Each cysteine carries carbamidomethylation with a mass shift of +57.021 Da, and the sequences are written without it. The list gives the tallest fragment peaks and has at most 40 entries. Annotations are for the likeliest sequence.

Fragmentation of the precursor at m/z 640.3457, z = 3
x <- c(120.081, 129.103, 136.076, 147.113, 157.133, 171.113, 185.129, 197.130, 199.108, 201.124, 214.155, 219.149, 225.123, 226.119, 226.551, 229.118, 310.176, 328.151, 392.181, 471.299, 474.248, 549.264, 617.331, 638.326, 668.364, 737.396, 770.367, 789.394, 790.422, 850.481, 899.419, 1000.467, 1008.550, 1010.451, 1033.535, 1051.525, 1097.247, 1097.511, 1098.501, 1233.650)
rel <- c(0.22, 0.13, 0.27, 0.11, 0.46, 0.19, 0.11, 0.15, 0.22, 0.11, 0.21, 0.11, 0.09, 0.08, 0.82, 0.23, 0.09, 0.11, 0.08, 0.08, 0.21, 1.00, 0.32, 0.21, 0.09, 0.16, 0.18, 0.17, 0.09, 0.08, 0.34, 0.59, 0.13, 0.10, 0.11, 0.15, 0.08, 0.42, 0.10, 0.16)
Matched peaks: 129.103: y1-H2O; 136.076: Y immonium; 147.113: y1; 214.155: a2; 225.123: b2-NH3; 226.119: internal PGA; 617.331: y12++; 638.326: y5; 668.364: b6-H2O; 737.396: y6; 850.481: y7; 1008.550: y9; 1233.650: y12
Candidate sequences:
1. QIELTTPGAGTLVGYRDK 90%
Chemical formula: C84H139N23O28; Theoretical neutral mass: 1918.0160 Da; Mass error: -0.4 ppm; Intensity explained: 24%; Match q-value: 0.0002; Measured neutral mass: 1918.015 Da; Residues the ladder does not order: Q1-T6, P7-A9, G10-T11, G14-D17

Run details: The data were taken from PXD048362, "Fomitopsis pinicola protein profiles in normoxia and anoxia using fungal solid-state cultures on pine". Organism of origin: Fomitopsis pinicola. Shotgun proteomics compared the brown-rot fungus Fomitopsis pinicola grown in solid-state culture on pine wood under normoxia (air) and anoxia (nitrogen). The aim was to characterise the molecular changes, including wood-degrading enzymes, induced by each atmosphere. Peptides were generated by digestion with trypsin. Spectra were acquired on Orbitrap Exploris 480.